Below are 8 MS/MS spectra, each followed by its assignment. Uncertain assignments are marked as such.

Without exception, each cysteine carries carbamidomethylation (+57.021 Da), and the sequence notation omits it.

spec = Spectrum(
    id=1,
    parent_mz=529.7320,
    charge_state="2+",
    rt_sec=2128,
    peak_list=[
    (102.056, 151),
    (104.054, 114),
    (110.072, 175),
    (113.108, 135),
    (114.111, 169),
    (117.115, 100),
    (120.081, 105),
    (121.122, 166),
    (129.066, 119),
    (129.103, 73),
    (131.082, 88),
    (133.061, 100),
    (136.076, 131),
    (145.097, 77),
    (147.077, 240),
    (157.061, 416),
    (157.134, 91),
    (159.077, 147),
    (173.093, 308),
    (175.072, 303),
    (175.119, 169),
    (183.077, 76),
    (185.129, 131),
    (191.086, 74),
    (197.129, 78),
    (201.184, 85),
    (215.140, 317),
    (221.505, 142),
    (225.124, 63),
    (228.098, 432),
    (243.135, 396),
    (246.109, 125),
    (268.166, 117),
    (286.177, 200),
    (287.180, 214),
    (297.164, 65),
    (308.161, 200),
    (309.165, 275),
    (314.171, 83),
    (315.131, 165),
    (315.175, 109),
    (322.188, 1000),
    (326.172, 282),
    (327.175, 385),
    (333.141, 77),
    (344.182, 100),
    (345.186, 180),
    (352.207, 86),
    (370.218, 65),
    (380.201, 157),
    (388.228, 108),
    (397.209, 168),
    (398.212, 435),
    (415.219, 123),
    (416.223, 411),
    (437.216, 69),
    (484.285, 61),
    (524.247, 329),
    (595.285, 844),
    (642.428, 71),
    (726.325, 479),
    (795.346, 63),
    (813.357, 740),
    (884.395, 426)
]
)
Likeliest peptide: SSASMASDFR
Reliability: 99%
Competing matches: none
Precursor error: -0.4 ppm
Share of listed intensity explained: 47%
Fragment matches: 175.119: y1 +R | 322.188: y2 +F | 437.216: y3 +D | 524.247: y4 +S | 595.285: y5 +A | 726.325: y6 +M | 813.357: y7 +S | 884.395: y8 +A | 175.072: b2 +SS | 246.109: b3 +A | 333.141: b4 +S | 795.346: y7-H2O | 157.061: b2-H2O | 228.098: b3-H2O | 315.131: b4-H2O | 147.077: a2 | 131.082: internal-SA-CO | 159.077: internal-SA | 104.054: immonium M | 120.081: immonium F

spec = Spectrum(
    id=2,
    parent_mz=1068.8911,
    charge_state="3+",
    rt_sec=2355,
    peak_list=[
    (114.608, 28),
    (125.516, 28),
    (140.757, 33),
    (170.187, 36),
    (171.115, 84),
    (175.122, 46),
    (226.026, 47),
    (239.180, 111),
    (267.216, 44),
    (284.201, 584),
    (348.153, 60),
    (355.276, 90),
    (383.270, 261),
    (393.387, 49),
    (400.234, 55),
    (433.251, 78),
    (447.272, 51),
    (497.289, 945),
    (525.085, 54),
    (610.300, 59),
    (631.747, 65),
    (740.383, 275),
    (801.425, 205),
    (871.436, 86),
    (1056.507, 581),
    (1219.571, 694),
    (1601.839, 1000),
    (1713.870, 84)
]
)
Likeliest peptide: M(ox)IESGVINLKDATSKVALVYGQMNEPPGAR
Reliability: 60%
Competing matches: none
Fragment matches: 175.122: y1 +R | 400.234: y4 +PGA | 497.289: y5 +P | 740.383: y7 +NE | 1056.507: y10 +GQM | 1219.571: y11 +Y | 1601.839: y15 | 801.425: y15++ | 171.115: internal-VA | 284.201: internal-VAL | 383.270: internal-VALV | 433.251: internal-LVYG | 447.272: internal-ALVY

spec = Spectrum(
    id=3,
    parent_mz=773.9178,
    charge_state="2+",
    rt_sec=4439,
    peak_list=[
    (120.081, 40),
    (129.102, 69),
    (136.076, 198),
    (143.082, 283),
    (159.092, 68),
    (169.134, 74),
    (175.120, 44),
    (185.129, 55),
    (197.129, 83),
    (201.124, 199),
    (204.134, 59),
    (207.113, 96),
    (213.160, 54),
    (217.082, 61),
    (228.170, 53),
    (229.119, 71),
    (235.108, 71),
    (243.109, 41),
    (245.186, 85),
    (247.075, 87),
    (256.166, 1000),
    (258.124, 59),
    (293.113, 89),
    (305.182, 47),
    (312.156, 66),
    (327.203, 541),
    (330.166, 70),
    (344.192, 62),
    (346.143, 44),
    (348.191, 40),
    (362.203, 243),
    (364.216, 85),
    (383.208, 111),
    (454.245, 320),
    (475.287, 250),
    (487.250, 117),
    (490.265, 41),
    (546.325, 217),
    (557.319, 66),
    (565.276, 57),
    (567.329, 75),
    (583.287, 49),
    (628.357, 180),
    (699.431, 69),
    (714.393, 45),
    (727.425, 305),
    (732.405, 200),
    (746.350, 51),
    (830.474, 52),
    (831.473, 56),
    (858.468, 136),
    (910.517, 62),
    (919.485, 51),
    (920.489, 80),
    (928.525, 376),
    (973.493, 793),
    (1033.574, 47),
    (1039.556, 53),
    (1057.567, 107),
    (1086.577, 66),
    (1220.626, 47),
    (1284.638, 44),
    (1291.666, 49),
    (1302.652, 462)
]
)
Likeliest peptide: (carb)-VLAYEPVWAIGTGK
Reliability: 99%
Competing matches: none
Precursor error: +1.2 ppm
Share of listed intensity explained: 59%
Fragment matches: 204.134: y2 +GK | 305.182: y3 +T | 362.203: y4 +G | 475.287: y5 +I | 546.325: y6 +A | 732.405: y7 +W | 831.473: y8 +V | 928.525: y9 +P | 1057.567: y10 +E | 1220.626: y11 +Y | 1291.666: y12 +A | 143.082: b1 +(carb)-V | 256.166: b2 +L | 327.203: b3 +A | 490.265: b4 +Y | 129.102: y1-H2O | 344.192: y4-H2O | 714.393: y7-H2O | 910.517: y9-H2O | 1039.556: y10-H2O | 228.170: a2 | 169.134: internal-PV-CO | 185.129: internal-LA | 197.129: internal-PV | 207.113: internal-AY-CO | 235.108: internal-AY | 258.124: internal-WA | 293.113: internal-YE | 348.191: internal-LAY | 383.208: internal-PVW | 454.245: internal-PVWA | 567.329: internal-PVWAI | 136.076: immonium Y | 159.092: immonium W

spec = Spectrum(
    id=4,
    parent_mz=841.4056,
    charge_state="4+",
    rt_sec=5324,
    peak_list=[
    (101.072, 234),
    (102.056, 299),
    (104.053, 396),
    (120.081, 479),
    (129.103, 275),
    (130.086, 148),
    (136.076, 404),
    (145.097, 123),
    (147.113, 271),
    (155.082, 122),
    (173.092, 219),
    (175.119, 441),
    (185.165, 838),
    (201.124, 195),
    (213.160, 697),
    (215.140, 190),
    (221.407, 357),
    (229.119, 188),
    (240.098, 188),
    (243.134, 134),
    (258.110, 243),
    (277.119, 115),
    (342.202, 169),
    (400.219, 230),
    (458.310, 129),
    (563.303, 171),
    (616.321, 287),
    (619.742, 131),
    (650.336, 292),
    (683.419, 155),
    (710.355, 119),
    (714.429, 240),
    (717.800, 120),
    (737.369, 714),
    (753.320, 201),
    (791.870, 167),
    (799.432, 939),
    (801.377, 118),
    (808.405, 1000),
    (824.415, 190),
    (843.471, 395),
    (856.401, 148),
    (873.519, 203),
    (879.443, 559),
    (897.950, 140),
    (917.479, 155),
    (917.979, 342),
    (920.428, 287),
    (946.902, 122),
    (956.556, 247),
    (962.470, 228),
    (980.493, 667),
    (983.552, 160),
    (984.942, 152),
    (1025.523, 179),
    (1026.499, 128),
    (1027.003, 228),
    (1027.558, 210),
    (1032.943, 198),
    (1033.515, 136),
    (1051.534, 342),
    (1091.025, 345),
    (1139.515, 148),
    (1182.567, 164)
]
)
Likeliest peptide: (carb)-RDIKEKLCYVALDFEQEMATAASSSSLEK
Reliability: 90%
Competing matches: none
Precursor error: -7.0 ppm
Share of listed intensity explained: 44%
Fragment matches: 147.113: y1 +K | 563.303: y5 | 650.336: y6 +S | 737.369: y7 +S | 808.405: y8 +A | 879.443: y9 +A | 980.493: y10 +T | 1051.534: y11 +A | 1182.567: y12 +M | 897.950: b14++ | 962.470: b15++ +E | 1026.499: b16++ +Q | 1091.025: b17++ +E | 129.103: y1-H2O | 130.086: y1-NH3 | 1033.515: y11-H2O | 616.321: b9-H2O++ | 101.072: immonium Q | 102.056: immonium E | 104.053: immonium M | 120.081: immonium F | 136.076: immonium Y | 1027.003: b16++ M+1

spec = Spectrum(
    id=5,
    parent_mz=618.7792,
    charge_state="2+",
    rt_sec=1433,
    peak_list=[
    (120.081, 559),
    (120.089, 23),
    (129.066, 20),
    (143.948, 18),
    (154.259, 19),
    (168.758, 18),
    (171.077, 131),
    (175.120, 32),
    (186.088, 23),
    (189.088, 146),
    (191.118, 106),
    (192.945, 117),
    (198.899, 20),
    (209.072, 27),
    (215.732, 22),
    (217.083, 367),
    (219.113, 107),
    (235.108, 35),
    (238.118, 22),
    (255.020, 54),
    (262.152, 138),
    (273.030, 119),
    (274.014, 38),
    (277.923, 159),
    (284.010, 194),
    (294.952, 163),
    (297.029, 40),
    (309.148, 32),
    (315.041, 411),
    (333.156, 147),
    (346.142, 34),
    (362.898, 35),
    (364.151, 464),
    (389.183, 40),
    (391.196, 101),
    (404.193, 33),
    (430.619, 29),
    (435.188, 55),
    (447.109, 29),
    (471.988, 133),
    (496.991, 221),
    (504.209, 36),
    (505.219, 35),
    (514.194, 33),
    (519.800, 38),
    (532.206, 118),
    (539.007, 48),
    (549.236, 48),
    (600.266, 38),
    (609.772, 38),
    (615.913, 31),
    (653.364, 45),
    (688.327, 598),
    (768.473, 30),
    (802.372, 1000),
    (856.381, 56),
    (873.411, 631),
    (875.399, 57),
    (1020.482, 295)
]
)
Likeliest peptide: TDFANAPEESR
Reliability: 99%
Competing matches: none
Precursor error: +1.6 ppm
Share of listed intensity explained: 67%
Fragment matches: 175.120: y1 +R | 262.152: y2 +S | 391.196: y3 +E | 309.148: y5++ +PE | 688.327: y6 +A | 802.372: y7 +N | 873.411: y8 +A | 1020.482: y9 +F | 217.083: b2 +TD | 364.151: b3 +F | 435.188: b4 +A | 549.236: b5 +N | 600.266: y5-NH3 | 856.381: y8-NH3 | 346.142: b3-H2O | 532.206: b5-NH3 | 189.088: a2 | 609.772: p-H2O++ | 186.088: internal-AN | 191.118: internal-FA-CO | 219.113: internal-FA | 333.156: internal-FAN | 404.193: internal-FANA | 120.081: immonium F

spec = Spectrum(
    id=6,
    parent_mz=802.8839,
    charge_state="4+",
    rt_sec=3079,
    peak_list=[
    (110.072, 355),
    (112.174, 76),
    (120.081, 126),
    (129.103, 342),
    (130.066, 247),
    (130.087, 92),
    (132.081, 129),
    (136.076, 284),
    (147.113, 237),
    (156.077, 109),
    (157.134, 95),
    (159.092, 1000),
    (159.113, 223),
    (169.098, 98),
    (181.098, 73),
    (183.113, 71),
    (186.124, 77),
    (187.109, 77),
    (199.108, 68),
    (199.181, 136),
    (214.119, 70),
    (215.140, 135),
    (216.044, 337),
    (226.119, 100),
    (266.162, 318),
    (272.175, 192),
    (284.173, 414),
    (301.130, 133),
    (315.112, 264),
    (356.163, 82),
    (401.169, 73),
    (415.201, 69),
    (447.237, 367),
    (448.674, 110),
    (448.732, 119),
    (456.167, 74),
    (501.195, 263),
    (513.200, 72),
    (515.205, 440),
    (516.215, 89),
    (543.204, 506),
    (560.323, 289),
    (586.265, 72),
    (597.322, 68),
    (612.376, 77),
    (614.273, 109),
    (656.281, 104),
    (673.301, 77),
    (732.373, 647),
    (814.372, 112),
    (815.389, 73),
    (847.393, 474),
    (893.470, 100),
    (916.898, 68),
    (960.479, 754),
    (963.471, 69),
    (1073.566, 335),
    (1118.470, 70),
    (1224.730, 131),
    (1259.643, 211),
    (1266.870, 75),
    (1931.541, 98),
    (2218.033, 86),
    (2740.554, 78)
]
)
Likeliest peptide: LSVHDEDRDDHTRCNVWILDGDLYHK
Reliability: 90%
Competing matches: none
Precursor error: +8.5 ppm
Share of listed intensity explained: 57%
Fragment matches: 147.113: y1 +K | 284.173: y2 +H | 447.237: y3 +Y | 560.323: y4 +L | 732.373: y6 +GD | 847.393: y7 +D | 960.479: y8 +L | 1073.566: y9 +I | 1259.643: y10 +W | 129.103: y1-H2O | 130.087: y1-NH3 | 266.162: y2-H2O | 415.201: y7-H2O++ | 183.113: b2-H2O | 916.898: b15-H2O++ | 159.113: internal-SV-CO | 169.098: internal-SV-H2O | 186.124: internal-NV-CO | 187.109: internal-SV | 214.119: internal-NV | 301.130: internal-YH | 401.169: internal-LDGD | 110.072: immonium H | 136.076: immonium Y | 159.092: immonium W

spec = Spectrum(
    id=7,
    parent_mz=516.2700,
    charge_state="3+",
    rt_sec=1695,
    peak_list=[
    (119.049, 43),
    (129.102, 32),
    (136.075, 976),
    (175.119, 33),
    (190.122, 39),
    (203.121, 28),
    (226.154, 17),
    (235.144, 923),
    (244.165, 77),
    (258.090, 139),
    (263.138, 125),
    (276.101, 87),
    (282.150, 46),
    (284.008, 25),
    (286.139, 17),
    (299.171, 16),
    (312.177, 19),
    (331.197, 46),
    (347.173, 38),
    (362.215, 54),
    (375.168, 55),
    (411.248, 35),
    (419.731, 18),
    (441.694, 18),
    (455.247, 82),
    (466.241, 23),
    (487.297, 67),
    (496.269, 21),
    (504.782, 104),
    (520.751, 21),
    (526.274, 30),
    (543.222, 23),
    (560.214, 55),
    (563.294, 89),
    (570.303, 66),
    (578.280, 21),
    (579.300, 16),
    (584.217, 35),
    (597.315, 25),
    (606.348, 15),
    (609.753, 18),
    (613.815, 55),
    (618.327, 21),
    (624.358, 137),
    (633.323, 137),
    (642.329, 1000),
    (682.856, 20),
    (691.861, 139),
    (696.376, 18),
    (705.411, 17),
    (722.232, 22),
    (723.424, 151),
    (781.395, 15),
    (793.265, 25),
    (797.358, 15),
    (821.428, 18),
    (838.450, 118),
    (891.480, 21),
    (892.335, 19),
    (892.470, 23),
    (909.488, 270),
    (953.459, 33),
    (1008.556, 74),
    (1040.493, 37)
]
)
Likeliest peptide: YVGSMVADVHRTLV
Reliability: 40%
Competing matches: none
Fragment matches: 263.138: b2 +YV | 235.144: a2 | 258.090: internal-GSM-H2O | 276.101: internal-GSM | 286.139: internal-VAD | 375.168: internal-VGSM | 136.075: immonium Y

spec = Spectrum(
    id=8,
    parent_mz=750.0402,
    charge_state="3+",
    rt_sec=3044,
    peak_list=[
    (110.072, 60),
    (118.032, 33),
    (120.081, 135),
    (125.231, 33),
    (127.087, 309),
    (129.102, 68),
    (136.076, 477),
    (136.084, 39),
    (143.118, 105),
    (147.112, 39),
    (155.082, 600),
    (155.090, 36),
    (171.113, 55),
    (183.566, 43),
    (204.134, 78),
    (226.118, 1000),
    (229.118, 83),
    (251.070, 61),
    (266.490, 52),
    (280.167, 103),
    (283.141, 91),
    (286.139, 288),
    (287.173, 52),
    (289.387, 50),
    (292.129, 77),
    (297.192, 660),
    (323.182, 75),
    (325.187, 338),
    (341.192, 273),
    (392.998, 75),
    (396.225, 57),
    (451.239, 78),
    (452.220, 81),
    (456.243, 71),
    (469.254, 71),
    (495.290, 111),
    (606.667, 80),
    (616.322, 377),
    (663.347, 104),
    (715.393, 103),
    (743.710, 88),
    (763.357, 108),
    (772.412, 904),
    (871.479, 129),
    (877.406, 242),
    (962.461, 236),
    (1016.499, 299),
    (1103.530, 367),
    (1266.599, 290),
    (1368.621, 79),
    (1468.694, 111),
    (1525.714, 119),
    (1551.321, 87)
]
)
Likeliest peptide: (ac)-PAVGIDLGTTYSCVGVFQHGK
Reliability: 90%
Competing matches: none
Precursor error: -0.3 ppm
Share of listed intensity explained: 34%
Fragment matches: 147.112: y1 +K | 204.134: y2 +G | 341.192: y3 +H | 469.254: y4 +Q | 616.322: y5 +F | 715.393: y6 +V | 772.412: y7 +G | 871.479: y8 +V | 129.102: y1-H2O | 323.182: y3-H2O | 451.239: y4-H2O | 452.220: y4-NH3 | 286.139: internal-GID | 110.072: immonium H | 120.081: immonium F | 136.076: immonium Y

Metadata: Species of origin: Homo sapiens. The experiment used HCD for fragmentation.